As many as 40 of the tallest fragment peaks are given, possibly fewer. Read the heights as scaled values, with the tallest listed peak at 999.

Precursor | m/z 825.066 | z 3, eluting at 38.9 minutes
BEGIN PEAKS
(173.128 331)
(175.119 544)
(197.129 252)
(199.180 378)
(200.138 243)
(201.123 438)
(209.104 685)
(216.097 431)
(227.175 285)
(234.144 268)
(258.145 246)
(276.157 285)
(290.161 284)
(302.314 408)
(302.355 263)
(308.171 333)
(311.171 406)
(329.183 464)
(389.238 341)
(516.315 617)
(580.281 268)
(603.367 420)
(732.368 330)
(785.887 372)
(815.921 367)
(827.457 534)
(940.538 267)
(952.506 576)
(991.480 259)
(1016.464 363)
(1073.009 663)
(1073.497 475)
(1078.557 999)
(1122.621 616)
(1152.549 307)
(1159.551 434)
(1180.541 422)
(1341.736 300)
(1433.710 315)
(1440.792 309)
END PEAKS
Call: ISQIENSMHNDNSSEAITLLEK (90%)
Mods: none | Elemental formula: C102H169N29O40S | Calculated monoisotopic mass: 2472.1802 Da | Bond coverage: 9 of 21 | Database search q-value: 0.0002 | Precursor neutral mass: 2472.176 Da | Stretches of unproven order: E5-M8, N10-I17, T18-L19, E21-K22
Ions assigned:
a2: 173.128
b2: 201.123
y2-H2O: 258.145
y2: 276.157
b3-H2O: 311.171
b3: 329.183
y3: 389.238
y5: 603.367
y14++: 785.887
y18++: 1016.464
y19++: 1073.009
y21++: 1180.541
y13: 1433.710

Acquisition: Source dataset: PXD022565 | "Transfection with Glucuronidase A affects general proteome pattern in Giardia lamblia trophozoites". Biological source: Giardia duodenalis assemblage B. Sample conditions: strain: WBC6; material: trophozoites; genotype: wild type (untransfected); medium: modified TYI-S-33. Proteolysis was carried out with trypsin. Fragmentation was carried out by HCD, with Q Exactive HF as the instrument.